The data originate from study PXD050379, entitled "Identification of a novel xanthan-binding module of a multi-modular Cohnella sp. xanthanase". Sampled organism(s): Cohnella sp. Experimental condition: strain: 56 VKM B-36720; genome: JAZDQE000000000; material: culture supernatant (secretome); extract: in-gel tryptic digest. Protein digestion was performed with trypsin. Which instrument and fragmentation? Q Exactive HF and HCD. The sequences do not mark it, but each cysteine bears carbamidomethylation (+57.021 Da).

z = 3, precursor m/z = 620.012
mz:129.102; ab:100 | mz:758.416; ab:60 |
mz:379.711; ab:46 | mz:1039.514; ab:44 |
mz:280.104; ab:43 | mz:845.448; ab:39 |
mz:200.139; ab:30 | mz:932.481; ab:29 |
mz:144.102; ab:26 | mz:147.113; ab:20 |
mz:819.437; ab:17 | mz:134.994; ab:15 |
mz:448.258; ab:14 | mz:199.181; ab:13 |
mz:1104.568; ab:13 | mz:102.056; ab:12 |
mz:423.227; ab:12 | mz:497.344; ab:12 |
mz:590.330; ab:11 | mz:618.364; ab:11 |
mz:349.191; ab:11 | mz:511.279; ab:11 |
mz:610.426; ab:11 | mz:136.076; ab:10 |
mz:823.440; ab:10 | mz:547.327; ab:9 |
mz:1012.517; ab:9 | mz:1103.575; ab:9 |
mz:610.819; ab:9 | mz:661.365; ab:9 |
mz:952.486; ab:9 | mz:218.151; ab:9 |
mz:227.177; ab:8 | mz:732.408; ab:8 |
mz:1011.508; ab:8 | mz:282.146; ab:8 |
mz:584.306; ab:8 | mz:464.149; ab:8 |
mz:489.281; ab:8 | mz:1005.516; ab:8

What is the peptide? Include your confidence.
KVGIVINEGESNAVVMAK
Estimated probability: 99%
Lower-ranked matches: none close

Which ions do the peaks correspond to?
102.056 -> Imm-E, 129.102 -> y1-H2O+, 147.113 -> y1+, 200.139 -> y2-H2O+, 218.151 -> y2+, 349.191 -> y3+, 448.258 -> y4+, 497.344 -> b5+, 547.327 -> y5+, 610.426 -> b6+, 618.364 -> y6+, 732.408 -> y7+, 819.437 -> y8+, 1005.516 -> y10+

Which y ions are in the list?
y1, y2, y3, y4, y5, y6, y7, y8 and y10.

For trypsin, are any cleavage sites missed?
After K1; 1 in total.

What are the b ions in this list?
b5 and b6.

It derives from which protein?
ABC transporter substrate-binding protein (KB449_26775, A0ABT6TNZ4, Cohnella hashimotonis), residues 192 to 209.